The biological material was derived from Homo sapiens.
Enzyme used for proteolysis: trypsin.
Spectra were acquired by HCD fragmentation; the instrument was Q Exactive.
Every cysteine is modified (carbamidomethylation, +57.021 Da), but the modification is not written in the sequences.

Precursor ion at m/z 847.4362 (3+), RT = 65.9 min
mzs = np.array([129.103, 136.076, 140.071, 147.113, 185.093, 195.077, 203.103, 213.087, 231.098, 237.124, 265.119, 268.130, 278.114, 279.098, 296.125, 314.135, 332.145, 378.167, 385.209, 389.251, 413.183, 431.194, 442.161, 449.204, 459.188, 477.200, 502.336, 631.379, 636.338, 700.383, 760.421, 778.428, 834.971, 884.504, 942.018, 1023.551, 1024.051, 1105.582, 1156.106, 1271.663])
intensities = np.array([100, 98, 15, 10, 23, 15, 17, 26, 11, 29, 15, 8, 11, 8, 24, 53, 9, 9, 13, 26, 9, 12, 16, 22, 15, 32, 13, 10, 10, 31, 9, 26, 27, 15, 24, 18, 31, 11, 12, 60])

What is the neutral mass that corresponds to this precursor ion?
Evaluating 3 × (m/z − 1.00728) gives 2539.287 Da.

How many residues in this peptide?
The peptide is 21 residues long.

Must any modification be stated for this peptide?
Yes. Reportable: a diglycine remnant of ubiquitin on K20.

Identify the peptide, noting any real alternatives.
ETTYYDVLGVKPNATQEELK(gg)K
How sure: confident
Also possible: none close

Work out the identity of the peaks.
y1-H2O	129.103
immonium Y	136.076
y1	147.113
a2	203.103
b2-H2O	213.087
b2	231.098
int TY-CO	237.124
int TY	265.119
int YD	279.098
b3-H2O	314.135
b3	332.145
int YDV	378.167
int DVLG	385.209
y2	389.251
int YYD	442.161
b4-H2O	477.200
y3	502.336
y4	631.379
y10++	636.338
y11++	700.383
y5	760.421
y13++	778.428
y14++	834.971
y15++	884.504
y16++	942.018
y17++	1023.551
y17++ 13C	1024.051
y10	1271.663

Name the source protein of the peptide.
DnaJ homolog subfamily A member 1 (DNAJA1, P31689), residues 4 to 24.

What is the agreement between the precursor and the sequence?
Calculation gives m/z 847.4341, hence an error of +2.4 ppm.